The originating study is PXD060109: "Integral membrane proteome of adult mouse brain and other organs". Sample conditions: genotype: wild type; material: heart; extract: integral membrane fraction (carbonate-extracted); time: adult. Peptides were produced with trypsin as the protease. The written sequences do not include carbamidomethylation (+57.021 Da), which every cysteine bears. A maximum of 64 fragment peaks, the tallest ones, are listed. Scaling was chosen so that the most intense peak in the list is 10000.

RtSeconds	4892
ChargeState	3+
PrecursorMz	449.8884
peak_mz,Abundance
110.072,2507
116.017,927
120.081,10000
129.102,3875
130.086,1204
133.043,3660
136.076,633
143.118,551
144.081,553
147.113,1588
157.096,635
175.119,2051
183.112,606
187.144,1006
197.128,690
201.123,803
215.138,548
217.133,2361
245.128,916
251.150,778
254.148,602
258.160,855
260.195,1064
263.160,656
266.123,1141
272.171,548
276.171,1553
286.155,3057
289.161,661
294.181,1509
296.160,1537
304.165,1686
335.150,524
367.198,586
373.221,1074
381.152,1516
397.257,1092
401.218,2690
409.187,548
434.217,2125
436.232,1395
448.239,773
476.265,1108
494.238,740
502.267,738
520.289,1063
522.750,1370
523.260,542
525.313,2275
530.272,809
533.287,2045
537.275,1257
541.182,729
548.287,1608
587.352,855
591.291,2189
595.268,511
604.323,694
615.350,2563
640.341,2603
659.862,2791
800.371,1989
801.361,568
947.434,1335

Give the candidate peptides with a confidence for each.
EVIDM(ox)ELTPER (0.95)

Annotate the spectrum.
y1 175.12 | a2 201.12 | y2-H2O 286.16 | y2 304.17 | y3 401.22 | y4 502.27 | y5 615.35 | b8 947.43